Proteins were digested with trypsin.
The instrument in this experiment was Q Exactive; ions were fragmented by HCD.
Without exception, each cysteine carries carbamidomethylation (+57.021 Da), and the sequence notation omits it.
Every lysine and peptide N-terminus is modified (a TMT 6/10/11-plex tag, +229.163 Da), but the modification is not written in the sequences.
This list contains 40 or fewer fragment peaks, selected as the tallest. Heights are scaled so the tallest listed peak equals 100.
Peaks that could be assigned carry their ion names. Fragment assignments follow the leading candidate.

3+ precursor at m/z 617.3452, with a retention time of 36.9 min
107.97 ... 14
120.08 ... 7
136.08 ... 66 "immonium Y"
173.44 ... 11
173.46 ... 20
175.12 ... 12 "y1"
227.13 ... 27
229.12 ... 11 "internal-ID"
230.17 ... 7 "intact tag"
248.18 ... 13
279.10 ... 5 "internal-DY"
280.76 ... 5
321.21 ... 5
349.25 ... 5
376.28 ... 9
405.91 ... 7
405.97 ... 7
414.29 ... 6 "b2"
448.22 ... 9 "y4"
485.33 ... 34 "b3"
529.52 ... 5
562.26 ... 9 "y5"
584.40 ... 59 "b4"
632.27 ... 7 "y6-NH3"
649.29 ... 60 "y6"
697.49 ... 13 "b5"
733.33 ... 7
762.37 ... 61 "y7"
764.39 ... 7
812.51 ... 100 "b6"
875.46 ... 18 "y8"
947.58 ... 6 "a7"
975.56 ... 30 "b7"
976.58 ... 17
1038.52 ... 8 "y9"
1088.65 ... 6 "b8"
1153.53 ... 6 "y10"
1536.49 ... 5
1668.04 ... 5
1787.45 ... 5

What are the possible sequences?
ALAVIDYLISNGSER (almost certain)